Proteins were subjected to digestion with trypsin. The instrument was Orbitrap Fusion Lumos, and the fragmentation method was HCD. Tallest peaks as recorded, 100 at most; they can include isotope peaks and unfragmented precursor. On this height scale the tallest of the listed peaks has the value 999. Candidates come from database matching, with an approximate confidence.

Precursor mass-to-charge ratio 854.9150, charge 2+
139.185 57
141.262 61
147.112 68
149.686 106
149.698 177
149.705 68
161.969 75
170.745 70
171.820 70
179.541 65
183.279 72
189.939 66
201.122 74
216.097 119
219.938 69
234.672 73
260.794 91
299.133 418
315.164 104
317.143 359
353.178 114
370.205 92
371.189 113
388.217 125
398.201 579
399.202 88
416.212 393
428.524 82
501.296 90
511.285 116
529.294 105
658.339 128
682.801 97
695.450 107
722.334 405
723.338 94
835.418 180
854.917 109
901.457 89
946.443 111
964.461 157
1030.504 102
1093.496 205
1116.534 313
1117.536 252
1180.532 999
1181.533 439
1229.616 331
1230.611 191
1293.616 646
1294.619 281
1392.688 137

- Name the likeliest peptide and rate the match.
  #1 TGGTVISEEIGM(+15.99)ELEK	99%

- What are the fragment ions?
  y1: 147.112
y6: 722.334
y7: 835.418
y8: 964.461
y9: 1093.496
y10: 1180.532
y11: 1293.616
y12: 1392.688
b3: 216.097
b4: 317.143
b5: 416.212
b6: 529.294
y6-CH4SO: 658.339
y8-H2O: 946.443
y10-CH4SO: 1116.534
y11-CH4SO: 1229.616
b4-H2O: 299.133
b5-H2O: 398.201
b6-H2O: 511.285
a5: 388.217
prec²⁺: 854.917
int. TV: 201.122
int. GGTV: 315.164
b5-H2O M+1: 399.202
y6 M+1: 723.338
y10-CH4SO M+1: 1117.536
y10 M+1: 1181.533
y11-CH4SO M+1: 1230.611
y11 M+1: 1294.619

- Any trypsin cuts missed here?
  None were missed.

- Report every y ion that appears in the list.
  y1, y6, y7, y8, y9, y10, y11 and y12.

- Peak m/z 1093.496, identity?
  The ion observed at m/z 1093.496 is y9. It represents the last 9 residues (EEIGMELEK), charge 1+.

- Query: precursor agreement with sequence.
  -4.8 ppm, based on a calculated m/z of 854.9191.